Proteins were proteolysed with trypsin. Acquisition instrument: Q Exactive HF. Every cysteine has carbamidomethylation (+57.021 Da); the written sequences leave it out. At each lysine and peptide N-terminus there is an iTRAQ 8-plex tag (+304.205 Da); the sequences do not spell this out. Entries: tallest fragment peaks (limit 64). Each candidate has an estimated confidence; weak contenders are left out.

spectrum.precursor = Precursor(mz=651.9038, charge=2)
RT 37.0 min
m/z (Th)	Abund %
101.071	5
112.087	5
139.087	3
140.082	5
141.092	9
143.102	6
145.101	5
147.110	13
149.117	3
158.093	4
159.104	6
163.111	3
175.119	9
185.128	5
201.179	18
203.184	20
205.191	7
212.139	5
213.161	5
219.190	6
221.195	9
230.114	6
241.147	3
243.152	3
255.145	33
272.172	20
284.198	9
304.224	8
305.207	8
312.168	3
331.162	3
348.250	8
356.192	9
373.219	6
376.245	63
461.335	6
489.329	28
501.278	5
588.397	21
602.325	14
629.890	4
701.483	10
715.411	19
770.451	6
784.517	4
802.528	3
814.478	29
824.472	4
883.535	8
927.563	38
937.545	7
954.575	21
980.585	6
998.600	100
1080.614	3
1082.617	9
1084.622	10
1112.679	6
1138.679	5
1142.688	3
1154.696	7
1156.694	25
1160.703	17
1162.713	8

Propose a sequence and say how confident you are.
AIVLTQTPR - confident

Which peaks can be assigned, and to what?
immonium Q	101.071
immonium R-NH3	112.087
y1-NH3	158.093
y1	175.119
internal IV	213.161
internal TQ	230.114
y2-NH3	255.145
y2	272.172
internal TQT	331.162
a1	348.250
y3-NH3	356.192
y3	373.219
b1	376.245
a2	461.335
b2	489.329
y4	501.278
b3	588.397
y5	602.325
b4	701.483
y6	715.411
b5-H2O	784.517
b5	802.528
y7	814.478
y8	927.563

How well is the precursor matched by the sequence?
From the calculated m/z, 651.9060, an error of -3.3 ppm follows.

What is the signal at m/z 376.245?
m/z 376.245 = b1; the first residue (A), charge 1+.